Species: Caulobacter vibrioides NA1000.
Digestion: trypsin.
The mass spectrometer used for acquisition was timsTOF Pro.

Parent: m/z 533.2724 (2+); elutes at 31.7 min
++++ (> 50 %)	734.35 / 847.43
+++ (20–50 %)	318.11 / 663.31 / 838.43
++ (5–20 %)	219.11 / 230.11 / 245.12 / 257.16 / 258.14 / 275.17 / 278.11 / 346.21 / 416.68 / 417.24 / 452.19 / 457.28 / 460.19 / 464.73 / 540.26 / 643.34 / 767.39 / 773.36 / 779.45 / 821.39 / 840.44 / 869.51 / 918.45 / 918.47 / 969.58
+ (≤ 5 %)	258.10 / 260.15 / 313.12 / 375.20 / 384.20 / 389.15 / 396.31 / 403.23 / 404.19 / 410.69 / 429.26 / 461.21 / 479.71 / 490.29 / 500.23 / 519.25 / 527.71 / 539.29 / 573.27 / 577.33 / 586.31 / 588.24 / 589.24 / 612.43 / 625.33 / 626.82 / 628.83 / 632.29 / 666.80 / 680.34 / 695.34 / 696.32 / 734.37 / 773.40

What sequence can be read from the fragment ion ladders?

Neutral precursor mass: 1064.530 Da, from m/z 533.2724 at charge 2+.

y-ion series, C-terminus onward, starting at 19.018 (water plus a proton):
y2 275.17: +256.15 = a gap that could be K + Q
y3 346.21: +71.04 = A
y4 417.24: +71.03 = A
y6 663.31: +246.07 = a gap that could be D + M
y7 734.35: +71.04 = A
y8 847.43: +113.08 = L/I
y9 918.47: +71.04 = A
From the final y ion to the whole peptide (MH+): 147.07 = F

b ladder from the N-terminus, baseline proton = 1.007:
b2 219.11: +218.10 = a gap that could be A + F
b4 403.23: +184.12 = a gap that could be A + L/I

The steps fix FALA[246.07 Da]AA[256.15 Da], where a mass stands for residues that they leave open. L = Leu or Ile.

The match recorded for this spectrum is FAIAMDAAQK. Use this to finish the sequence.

MD weighs 246.067, for the gap of 246.07.
QK weighs 256.154, for the gap of 256.15.
Calculated mass 1064.532 Da; observed 1064.530 Da.

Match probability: 0.99
Fragment annotation:
- 275.17: y2
- 346.21: y3
- 417.24: y4
- 663.31: y6
- 734.35: y7
- 847.43: y8
- 918.47: y9
- 219.11: b2
- 403.23: b4
- 257.16: y2-H2O
- 258.14: y2-NH3
- 773.36: b8-H2O
- 318.11: int AMD
- 389.15: int AMDA